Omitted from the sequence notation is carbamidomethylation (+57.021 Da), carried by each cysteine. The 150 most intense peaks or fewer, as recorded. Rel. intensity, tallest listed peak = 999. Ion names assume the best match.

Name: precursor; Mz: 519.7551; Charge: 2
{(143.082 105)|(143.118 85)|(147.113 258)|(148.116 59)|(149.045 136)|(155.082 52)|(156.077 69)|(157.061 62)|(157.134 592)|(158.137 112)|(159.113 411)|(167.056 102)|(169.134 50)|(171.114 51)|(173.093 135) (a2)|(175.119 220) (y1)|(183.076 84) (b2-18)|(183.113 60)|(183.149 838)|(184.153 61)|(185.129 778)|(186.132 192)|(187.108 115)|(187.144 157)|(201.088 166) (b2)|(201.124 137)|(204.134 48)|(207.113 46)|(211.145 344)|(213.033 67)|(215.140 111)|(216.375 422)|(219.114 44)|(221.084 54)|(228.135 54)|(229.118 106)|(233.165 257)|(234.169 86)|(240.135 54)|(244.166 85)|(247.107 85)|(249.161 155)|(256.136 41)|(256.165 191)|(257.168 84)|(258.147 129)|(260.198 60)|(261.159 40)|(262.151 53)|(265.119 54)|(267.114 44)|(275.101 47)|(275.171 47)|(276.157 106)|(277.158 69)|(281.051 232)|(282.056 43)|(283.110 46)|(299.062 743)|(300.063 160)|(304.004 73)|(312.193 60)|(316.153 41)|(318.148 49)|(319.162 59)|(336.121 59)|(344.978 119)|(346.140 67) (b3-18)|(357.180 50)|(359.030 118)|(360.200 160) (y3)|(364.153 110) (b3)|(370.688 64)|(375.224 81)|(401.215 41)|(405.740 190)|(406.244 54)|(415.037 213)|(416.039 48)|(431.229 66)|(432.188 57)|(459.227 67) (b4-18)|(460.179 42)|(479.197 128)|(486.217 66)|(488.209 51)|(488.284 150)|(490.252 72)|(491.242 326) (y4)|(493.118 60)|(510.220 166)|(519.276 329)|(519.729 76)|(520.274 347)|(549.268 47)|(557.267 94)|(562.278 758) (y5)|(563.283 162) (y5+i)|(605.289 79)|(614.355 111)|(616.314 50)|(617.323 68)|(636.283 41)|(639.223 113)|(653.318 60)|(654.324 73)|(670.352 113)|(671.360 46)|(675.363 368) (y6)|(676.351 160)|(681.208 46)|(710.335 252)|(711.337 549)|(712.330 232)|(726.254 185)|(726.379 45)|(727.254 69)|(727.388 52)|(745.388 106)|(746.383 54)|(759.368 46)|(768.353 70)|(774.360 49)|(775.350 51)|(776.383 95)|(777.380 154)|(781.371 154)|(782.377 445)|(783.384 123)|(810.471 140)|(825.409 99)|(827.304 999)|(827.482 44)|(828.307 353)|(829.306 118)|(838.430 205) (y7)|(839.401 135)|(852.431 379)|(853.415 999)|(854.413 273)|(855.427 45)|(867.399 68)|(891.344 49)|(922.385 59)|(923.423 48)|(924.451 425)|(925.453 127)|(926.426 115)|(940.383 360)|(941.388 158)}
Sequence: EAYIAMGQR
Estimated probability: 0.90
PTMs: none
Chemical formula: C44H71N13O14S
Theoretical neutral mass: 1037.4964 Da
Mass error: -0.7 ppm
Explained intensity: 12%
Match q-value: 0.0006
Source protein: General transcription factor IIE subunit 1 (GTF2E1, A6QLI8)
Protein's organism: Bos taurus
Observed mass: 1037.496 Da
Order taken from the database: E1-A2, G7-Q8

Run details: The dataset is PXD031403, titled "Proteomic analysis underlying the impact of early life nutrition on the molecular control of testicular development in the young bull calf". Species: Bos taurus. Sample details: material: testes parenchyma. Protease for the digest: trypsin. Tandem mass spectra were obtained on Q Exactive by means of HCD fragmentation.